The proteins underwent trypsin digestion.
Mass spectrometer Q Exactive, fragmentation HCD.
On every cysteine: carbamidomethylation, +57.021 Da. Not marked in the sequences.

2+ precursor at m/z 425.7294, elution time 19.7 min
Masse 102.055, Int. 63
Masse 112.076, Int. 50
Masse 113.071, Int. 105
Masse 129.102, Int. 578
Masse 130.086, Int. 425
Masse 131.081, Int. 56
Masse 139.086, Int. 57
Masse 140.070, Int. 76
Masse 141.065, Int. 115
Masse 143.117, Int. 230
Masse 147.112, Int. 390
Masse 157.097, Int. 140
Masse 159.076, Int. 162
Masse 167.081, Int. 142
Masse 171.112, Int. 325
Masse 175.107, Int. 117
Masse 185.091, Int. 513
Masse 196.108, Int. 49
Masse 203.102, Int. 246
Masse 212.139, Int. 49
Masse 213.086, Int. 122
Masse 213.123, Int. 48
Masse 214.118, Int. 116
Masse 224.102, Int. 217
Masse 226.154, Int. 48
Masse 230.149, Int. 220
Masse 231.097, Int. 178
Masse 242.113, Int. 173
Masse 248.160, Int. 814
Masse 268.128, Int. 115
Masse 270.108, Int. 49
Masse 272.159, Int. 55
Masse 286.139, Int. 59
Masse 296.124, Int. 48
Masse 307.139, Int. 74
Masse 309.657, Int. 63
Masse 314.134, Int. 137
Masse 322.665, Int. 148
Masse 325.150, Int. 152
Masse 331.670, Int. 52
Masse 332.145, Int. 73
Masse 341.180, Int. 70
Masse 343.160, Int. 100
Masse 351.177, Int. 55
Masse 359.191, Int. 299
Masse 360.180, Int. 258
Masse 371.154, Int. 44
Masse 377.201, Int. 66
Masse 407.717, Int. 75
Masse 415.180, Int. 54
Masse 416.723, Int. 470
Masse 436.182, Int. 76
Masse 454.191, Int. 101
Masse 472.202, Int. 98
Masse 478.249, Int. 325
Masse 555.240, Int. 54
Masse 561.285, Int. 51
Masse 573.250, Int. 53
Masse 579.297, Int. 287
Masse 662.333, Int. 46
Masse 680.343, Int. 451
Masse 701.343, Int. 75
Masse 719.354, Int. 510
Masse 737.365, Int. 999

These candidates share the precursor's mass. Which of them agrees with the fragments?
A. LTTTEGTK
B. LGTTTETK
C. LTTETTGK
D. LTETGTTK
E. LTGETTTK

B
Matching the b and y ions to the spectrum gives 3 for A, 9 for B, 2 for C, 3 for D and 5 for E.

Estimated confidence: secure, 99%
Fragment assignments:
y7: 737.37
y2: 248.16
y1-H2O: 129.10
int TT-H2O: 185.09
y7-H2O: 719.35
precursor-H2O++: 416.72
y6: 680.34
y1-NH3: 130.09
y1: 147.11
y4: 478.25
b2: 171.11
y3-H2O: 359.19
y5: 579.30
y3-NH3: 360.18
int TT: 203.10
a2: 143.12
y2-H2O: 230.15
int TE: 231.10
int GT: 159.08
int TTE-H2O: 314.13
int TE-H2O: 213.09
int TT-CO: 175.11
int GT-H2O: 141.07
int TTE: 332.15
y3: 377.20
imm E: 102.06
int GT-CO: 131.08
b3: 272.16
y6-H2O++: 331.67
y5-H2O: 561.29
y6-H2O: 662.33